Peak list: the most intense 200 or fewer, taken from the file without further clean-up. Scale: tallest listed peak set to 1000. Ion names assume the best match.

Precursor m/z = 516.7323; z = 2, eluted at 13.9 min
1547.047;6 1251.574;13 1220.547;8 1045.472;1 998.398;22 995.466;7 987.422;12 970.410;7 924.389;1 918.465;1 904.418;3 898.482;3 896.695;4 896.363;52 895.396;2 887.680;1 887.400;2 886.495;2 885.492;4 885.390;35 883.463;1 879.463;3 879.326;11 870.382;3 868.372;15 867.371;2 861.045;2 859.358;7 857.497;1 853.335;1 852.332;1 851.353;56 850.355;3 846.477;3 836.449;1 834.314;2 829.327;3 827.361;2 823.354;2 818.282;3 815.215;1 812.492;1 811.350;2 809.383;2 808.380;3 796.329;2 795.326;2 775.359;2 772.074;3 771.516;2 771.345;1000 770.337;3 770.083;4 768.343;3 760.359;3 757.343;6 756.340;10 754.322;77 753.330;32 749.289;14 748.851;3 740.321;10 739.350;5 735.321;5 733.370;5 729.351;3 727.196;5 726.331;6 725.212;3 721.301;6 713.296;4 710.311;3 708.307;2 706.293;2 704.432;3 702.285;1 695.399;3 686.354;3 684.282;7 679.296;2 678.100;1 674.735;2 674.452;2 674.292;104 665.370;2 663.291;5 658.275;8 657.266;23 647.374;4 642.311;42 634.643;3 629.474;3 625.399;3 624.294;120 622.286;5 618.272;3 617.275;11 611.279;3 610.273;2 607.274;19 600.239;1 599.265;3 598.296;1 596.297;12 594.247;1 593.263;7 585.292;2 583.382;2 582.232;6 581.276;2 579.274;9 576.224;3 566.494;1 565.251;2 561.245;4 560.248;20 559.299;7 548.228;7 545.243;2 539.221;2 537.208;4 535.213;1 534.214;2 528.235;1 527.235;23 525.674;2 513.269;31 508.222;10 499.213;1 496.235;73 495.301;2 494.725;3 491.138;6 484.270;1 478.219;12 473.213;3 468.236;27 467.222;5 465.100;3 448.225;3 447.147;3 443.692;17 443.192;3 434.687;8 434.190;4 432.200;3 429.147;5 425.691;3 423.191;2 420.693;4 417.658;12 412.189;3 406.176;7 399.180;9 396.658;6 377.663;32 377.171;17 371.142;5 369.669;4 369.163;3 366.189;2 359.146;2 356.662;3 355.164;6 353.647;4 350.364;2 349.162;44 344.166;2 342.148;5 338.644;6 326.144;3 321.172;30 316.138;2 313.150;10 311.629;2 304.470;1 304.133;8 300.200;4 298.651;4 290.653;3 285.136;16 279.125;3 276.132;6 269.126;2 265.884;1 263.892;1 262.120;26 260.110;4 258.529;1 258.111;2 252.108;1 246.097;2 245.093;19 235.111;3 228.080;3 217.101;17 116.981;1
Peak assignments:
- 423.191: y3 +FQE
- 560.248: y4 +H
- 617.275: y5 +G
- 674.292: y6 +G
- 771.345: y7 +P
- 262.120: b2 +FN
- 473.213: b5 +PGG
- 610.273: b6 +H
- 258.111: y2-H2O
- 599.265: y5-H2O
- 600.239: y5-NH3
- 657.266: y6-NH3
- 753.330: y7-H2O
- 754.322: y7-NH3
- 377.171: y7-H2O^2
- 377.663: y7-NH3^2
- 867.371: y8-H2O
- 434.190: y8-H2O^2
- 245.093: b2-NH3
- 342.148: b3-NH3
- 740.321: b7-NH3
- 868.372: b8-NH3
- 508.222: p-NH3^2
- 252.108: int(GGH)
- 269.126: int(NPG)
- 285.136: int(HF)
- 349.162: int(PGGH)
- 399.180: int(GGHF)
- 496.235: int(PGGHF)
- 624.294: int(PGGHFQ)
- 246.097: b2-NH3+i
- 658.275: y6-NH3+i
Match: FNPGGHFQE - 0.99
Precursor error: +3.8 ppm; Intensity explained: 65%; Backbone bonds with an ion: 5 of 8; Precursor neutral mass: 1031.450 Da; Termini: one end was not made by the enzyme; Residues the ladder does not order: F1-N2, F7-E9

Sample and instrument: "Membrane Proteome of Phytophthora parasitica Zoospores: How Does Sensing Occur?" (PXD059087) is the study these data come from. The specimen is from Phytophthora nicotianae. Sample conditions: material: zoospore flagella membrane fraction; time: zoospore stage; medium: V8 liquid medium, then 2% water agar for 7 days, zoospores released in water; extract: membrane-enriched (Mem-PER), SDS-PAGE gel band in-gel tryptic digest. The peptides result from digestion with trypsin. Instrument = timsTOF Pro.